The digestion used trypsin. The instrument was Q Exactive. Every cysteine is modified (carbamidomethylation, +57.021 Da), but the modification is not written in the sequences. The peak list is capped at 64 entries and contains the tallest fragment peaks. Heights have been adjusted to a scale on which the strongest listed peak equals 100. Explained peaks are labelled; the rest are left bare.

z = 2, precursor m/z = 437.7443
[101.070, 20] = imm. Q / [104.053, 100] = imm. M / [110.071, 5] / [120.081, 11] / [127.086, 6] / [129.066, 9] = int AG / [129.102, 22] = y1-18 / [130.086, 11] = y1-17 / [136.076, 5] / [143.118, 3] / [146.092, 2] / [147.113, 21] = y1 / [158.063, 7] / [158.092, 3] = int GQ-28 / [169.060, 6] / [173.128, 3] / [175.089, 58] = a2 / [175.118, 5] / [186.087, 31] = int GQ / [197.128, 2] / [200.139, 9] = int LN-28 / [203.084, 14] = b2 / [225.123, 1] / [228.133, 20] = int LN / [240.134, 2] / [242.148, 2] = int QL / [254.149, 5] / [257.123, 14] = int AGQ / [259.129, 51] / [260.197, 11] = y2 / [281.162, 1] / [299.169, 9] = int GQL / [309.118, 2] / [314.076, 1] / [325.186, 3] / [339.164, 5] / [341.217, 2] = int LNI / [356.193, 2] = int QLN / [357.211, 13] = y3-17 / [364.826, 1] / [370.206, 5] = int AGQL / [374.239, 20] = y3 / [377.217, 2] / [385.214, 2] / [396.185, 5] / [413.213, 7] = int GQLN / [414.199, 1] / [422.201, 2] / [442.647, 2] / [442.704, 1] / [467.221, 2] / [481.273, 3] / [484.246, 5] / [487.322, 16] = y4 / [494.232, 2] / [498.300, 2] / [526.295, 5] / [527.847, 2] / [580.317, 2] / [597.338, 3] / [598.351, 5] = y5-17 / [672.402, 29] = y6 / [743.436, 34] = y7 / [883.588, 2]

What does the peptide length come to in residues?
Residue count: 8.

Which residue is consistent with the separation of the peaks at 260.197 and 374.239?
The separation is 114.042, consistent with asparagine (N) at residue mass 114.043.

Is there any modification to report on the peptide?
Negative.

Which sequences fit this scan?
MAGQLNIK
Estimated probability: 0.99

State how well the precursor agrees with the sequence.
The calculated m/z is 437.7444, so the error is -0.2 ppm.

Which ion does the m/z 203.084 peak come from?
Identity of m/z 203.084: b2 - the first 2 residues (MA), charge 1+.

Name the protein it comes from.
Selenium metabolism protein YedF (HMPREF9195_00115, A0AA87TG10, Treponema medium), residues 47 to 54.